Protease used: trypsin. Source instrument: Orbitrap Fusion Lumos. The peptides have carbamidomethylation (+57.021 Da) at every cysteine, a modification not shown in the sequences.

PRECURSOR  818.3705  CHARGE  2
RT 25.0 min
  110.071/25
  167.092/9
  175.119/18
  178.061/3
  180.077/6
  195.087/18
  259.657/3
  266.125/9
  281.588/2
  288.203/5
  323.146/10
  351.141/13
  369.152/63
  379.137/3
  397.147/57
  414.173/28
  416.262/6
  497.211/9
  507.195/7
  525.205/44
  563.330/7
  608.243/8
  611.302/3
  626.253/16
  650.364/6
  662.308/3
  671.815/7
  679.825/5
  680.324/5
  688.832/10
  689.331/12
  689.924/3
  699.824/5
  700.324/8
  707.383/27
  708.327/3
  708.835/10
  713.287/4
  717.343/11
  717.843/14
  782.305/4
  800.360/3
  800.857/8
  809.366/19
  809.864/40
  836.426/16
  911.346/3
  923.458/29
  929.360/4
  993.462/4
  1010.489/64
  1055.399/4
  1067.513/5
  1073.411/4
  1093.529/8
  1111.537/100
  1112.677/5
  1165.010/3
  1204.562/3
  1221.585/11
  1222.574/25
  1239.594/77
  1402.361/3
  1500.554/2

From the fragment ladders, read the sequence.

The precursor's neutral mass is 1634.726 Da, given m/z 818.3705 and charge 2+.

With water plus a proton (19.018) as the starting point, the y ladder from the C-terminus reads:
y1 175.119: +156.101 = R
y2 288.203: +113.084 = L/I
y3 416.262: +128.059 = Q
y4 563.330: +147.068 = F
y5 650.364: +87.034 = S
y6 707.383: +57.019 = G
y7 836.426: +129.043 = E
y8 923.458: +87.032 = S
y9 1010.489: +87.031 = S
y10 1111.537: +101.048 = T
y11 1239.594: +128.057 = Q
Last y -> MH+ (whole peptide): 396.14 = a gap, not read here

b ions in order from the N-terminus, measured from a proton (1.007):
b? 397.147: +396.140 = a gap, not read here
b? 525.205: +128.058 = Q
b? 626.253: +101.048 = T
b? 713.287: +87.034 = S
b? 929.360: +216.073 = possibly D + T, or E + S (order not shown)
b? 1073.411: +144.051 = possibly G + S (order not shown)

The steps fix (396.140 Da)QTSSEGSFQLR, where a mass stands for residues that they leave open. L stands for leucine or isoleucine, which have the same mass.

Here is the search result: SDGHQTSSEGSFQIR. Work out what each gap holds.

Gap 396.140 -> SDGH (396.139)
The whole peptide comes to 1634.728 Da, against 1634.726 measured.

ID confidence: 99%
Fragment matches: {"1111.54": "y10", "1239.59": "y11", "1010.49": "y9", "369.15": "a4", "397.15": "b4", "525.21": "b5", "809.86": "prec-NH3(2+)", "923.46": "y8", "707.38": "y6", "1222.57": "y11-NH3", "110.07": "immonium H", "809.37": "prec-H2O(2+)", "195.09": "int(GH)", "175.12": "y1", "626.25": "b6", "836.43": "y7", "717.84": "y13(2+) M+1", "689.33": "y12(2+) M+1", "1221.59": "y11-H2O", "717.34": "y13(2+)", "688.83": "y12(2+)", "708.84": "y13-NH3(2+)", "323.15": "int(GHQ)", "266.13": "int(HQ)", "167.09": "int(GH-CO)", "497.21": "a5", "608.24": "b6-H2O", "1093.53": "y10-H2O", "507.20": "b5-H2O", "563.33": "y4", "650.36": "y5", "416.26": "y3", "288.20": "y2", "680.32": "y12-NH3(2+)", "679.83": "y12-H2O(2+)", "713.29": "b7", "993.46": "y9-NH3", "1055.40": "b11-H2O", "929.36": "b9", "1073.41": "b11", "782.31": "b8-H2O", "611.30": "y11-H2O(2+)", "911.35": "b9-H2O", "379.14": "b4-H2O"}